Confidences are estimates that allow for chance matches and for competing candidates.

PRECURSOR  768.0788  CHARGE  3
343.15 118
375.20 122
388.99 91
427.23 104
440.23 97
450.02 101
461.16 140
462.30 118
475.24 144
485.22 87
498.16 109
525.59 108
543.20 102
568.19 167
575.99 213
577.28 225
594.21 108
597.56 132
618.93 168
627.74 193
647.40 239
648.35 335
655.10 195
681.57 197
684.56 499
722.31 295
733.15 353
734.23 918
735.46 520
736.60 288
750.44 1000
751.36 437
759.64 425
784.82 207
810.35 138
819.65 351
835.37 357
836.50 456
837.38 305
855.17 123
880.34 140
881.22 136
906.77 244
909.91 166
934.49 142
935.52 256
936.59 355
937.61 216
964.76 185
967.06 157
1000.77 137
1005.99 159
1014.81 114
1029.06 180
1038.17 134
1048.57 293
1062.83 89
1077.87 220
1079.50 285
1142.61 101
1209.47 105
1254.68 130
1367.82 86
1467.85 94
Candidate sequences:
1) NLGEINTALNTLLVTSADSN[+0.9840]LK	0.85
Modified residues: deamidation on N20
Monoisotopic mass: 2301.2064 Da
Precursor mass error: +3.6 ppm
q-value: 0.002
Protein: SWI/SNF chromatin-remodeling complex subunit SWI1 (SWI1, P09547)
Residues: 718-739
Protein's organism: Saccharomyces cerevisiae
Matched peaks: 375.20 y3, 462.30 y4, 577.28 y5, 618.93 b12-H2O 2+, 627.74 b12 2+, 648.35 y6, 684.56 b13 2+, 734.23 b14 2+, 784.82 b15 2+, 836.50 y8, 837.38 y8 M+1, 935.52 y9, 964.76 b19 2+, 1038.17 y20 2+, 1048.57 y10, 1254.68 b12, 1367.82 b13

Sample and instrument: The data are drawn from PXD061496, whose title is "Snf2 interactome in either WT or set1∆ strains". Source organism: Saccharomyces cerevisiae. Experimental condition: material: Snf2-GFP affinity purification; extract: GFP nanobody pull-down, in-gel trypsin digest. The proteins had been digested by trypsin. Source instrument: Orbitrap Fusion. Expect fragment mass errors of up to 0.5 m/z.